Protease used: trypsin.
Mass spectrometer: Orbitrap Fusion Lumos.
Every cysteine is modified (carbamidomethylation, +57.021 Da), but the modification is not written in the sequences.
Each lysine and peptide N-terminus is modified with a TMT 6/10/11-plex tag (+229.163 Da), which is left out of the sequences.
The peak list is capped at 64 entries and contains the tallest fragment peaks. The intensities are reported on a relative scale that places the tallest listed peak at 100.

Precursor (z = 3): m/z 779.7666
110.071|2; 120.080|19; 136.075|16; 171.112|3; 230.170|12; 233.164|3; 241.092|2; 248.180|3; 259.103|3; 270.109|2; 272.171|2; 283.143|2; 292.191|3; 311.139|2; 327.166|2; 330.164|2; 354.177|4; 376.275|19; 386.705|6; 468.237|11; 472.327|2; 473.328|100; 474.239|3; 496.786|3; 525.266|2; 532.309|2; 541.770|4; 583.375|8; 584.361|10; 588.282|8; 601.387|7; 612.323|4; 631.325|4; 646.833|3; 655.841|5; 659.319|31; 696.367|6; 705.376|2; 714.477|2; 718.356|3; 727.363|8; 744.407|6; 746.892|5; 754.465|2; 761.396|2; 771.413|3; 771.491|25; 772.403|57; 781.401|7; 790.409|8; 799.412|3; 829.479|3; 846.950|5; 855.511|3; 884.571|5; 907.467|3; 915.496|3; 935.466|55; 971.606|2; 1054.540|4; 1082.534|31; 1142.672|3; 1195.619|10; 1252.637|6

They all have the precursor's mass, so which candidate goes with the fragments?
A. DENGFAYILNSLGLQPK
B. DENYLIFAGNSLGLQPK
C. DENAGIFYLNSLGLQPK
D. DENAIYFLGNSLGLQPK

(D)
For the b and y ions, the match counts are 10 for A, 12 for B, 11 for C and 16 for D.

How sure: very high
Marked peaks: 120.08 (immonium F); 136.08 (immonium Y); 171.11 (int. LG); 230.17 (whole tag); 241.09 (int. GNS-H2O); 259.10 (int. GNS); 283.14 (int. YF-CO); 311.14 (int. YF); 376.28 (y1); 473.33 (y2); 474.24 (b2); 583.38 (y3-H2O); 584.36 (y3-NH3); 588.28 (b3); 601.39 (y3); 631.33 (a4); 659.32 (b4); 714.48 (y4); 744.41 (a5); 754.47 (y5-NH3); 771.49 (y5); 772.40 (b5); 884.57 (y6); 907.47 (a6); 935.47 (b6); 971.61 (y7); 1054.54 (a7); 1082.53 (b7); 1142.67 (y9); 1195.62 (b8); 1252.64 (b9)